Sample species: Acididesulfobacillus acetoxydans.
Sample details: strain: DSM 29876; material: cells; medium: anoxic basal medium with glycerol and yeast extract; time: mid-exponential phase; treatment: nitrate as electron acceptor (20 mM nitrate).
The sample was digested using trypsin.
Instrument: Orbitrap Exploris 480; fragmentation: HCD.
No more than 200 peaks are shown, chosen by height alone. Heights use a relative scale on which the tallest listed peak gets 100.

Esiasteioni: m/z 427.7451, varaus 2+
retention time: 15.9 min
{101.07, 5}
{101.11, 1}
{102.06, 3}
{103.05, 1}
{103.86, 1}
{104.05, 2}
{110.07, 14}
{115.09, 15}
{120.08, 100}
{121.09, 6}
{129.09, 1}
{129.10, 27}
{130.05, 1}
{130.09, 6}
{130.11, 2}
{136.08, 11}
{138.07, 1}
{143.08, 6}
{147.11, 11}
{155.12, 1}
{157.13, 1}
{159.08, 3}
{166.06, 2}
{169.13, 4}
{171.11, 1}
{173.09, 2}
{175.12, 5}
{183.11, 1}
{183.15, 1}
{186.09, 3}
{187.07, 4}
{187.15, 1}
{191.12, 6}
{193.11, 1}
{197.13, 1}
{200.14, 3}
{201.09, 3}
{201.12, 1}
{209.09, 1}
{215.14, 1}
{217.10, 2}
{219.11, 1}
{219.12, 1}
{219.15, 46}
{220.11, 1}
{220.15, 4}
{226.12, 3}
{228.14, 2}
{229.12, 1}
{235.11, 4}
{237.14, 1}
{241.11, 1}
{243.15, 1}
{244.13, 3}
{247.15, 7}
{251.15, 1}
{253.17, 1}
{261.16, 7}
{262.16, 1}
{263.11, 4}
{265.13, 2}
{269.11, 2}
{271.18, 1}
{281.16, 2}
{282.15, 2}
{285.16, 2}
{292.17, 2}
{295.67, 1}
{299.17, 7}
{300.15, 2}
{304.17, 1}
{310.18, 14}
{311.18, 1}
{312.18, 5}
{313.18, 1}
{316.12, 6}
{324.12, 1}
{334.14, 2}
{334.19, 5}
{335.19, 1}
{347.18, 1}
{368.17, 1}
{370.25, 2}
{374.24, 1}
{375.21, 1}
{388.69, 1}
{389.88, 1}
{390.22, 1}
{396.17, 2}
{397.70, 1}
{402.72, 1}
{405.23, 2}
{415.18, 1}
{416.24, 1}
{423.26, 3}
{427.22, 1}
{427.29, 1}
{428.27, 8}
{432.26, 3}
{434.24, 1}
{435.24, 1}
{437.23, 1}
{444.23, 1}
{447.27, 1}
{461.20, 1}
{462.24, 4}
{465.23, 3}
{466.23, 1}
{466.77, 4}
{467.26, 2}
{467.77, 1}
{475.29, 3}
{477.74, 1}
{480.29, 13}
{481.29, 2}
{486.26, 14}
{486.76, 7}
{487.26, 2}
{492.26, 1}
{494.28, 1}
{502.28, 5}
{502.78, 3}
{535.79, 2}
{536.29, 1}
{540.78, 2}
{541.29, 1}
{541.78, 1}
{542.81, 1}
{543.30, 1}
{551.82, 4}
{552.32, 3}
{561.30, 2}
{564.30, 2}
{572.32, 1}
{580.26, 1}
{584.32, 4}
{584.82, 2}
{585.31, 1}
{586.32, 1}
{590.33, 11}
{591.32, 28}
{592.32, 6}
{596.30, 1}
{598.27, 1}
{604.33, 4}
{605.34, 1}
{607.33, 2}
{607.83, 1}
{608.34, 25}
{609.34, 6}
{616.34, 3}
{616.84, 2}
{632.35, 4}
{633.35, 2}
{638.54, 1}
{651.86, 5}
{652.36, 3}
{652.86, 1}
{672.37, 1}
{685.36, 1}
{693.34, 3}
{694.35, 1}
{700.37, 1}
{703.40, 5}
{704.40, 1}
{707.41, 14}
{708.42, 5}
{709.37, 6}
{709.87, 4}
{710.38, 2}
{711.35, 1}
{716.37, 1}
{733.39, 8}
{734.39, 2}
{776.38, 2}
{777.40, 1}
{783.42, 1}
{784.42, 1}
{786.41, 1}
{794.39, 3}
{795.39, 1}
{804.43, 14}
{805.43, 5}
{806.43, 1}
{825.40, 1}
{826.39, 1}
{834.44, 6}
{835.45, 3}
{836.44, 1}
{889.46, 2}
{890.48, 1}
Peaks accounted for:
147.11 y1
310.18 y2
423.26 y3
480.29 y4
608.34 y5
707.41 y6
247.15 b2
375.21 b3
129.10 y1-H2O
130.09 y1-NH3
292.17 y2-H2O
591.32 y5-NH3
219.15 a2
171.11 internal-GL
186.09 internal-QG
200.14 internal-VQ-CO
228.14 internal-VQ
285.16 internal-VQG
299.17 internal-QGL
462.24 internal-QGLY
101.07 imm. Q
101.11 imm. K
120.08 imm. F
136.08 imm. Y
121.09 imm. F 13C
130.11 y1-H2O 13C
220.15 a2 13C
311.18 y2 13C
481.29 y4 13C
592.32 y5-NH3 13C
609.34 y5 13C
708.42 y6 13C
Proposed sequence: FVQGLYK
Confidence in the match: 99%
PTMs: none
Monoisotopic mass: 853.4698 Da
Error: +6.8 ppm
Share of listed intensity explained: 49%
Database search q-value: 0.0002
Species: Acididesulfobacillus acetoxydans
Likely also present: AAFDAEVAKATAEKER, charge 4, m/z 427.48; its peaks: b2 143.08, y1 175.12, y2 304.17, y3 432.26, y4 561.30, y6 733.39, y7 804.43